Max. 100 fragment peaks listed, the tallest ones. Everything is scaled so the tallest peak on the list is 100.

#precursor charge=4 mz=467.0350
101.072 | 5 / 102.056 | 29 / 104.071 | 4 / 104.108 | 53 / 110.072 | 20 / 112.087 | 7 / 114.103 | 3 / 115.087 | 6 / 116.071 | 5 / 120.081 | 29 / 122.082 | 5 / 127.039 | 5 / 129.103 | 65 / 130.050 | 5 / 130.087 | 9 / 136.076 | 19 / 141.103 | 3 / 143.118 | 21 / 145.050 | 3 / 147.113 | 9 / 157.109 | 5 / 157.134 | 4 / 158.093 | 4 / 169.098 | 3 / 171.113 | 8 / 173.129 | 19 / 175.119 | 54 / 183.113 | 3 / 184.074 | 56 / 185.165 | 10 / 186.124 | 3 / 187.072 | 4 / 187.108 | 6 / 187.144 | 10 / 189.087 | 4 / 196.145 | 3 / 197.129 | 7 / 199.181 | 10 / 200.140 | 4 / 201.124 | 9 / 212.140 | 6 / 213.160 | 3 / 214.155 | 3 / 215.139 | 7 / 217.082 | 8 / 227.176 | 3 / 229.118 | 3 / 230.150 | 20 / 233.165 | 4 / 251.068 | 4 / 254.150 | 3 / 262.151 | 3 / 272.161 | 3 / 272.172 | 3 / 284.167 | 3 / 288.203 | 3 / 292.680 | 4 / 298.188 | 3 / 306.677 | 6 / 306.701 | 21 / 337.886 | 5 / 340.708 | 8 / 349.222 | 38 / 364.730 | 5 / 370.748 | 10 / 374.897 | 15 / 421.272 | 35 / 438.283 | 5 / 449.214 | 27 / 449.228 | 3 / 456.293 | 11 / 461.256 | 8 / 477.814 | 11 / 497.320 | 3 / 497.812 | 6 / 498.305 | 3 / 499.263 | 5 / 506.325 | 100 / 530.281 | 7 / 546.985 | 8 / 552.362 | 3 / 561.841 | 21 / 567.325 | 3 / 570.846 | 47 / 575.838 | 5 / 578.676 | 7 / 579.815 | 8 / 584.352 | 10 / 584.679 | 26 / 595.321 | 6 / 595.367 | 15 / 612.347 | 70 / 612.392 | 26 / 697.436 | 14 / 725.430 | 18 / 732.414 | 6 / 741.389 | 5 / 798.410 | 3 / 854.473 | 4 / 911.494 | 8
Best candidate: ILRDNIEGITKPAIRR (near certain)
Chemical formula: C81H145N27O23
Mass error: +5.5 ppm
Bonds covered: 11 of 15
Taxon: Triticum aestivum
Order not fixed by the main ion series: R3-D4, P12-R15
Fragment assignments:
506.325 → y9^2+
612.347 → b5
175.119 → y1
570.846 → y10^2+
421.272 → y7^2+
102.056 → imm(E)
584.679 → y15^3+
612.392 → y5
561.841 → y10-H2O^2+
143.118 → int. GI-CO
306.701 → y5^2+
230.150 → int. TK
725.430 → b6
595.367 → y5-NH3
697.436 → a6
477.814 → y8^2+
199.181 → a2
370.748 → y6^2+
584.352 → a5
187.144 → int. IT-CO
171.113 → int. GI
911.494 → b8
546.985 → y14^3+
112.087 → imm(R-NH3)
197.129 → int. IT-H2O
215.139 → int. IT
497.812 → y9-NH3^2+
306.677 → b5^2+
212.140 → int. TK-H2O
595.321 → b5-NH3
337.886 → y9^3+
157.109 → y1-H2O
438.283 → int. PAIR
499.263 → int. LRDN
158.093 → y1-NH3
187.072 → int. EG
854.473 → b7
497.320 → y9-H2O^2+
169.098 → int. PA
272.161 → int. GIT
498.305 → b4
141.103 → int. PA-CO
227.176 → b2
254.150 → int. GIT-H2O
298.188 → y5-NH3^2+

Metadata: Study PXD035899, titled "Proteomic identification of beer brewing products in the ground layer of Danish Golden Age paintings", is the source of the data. Recorded for this sample: material: painting ground layer (canvas). The protease used was trypsin. Setup: Q Exactive HF, HCD.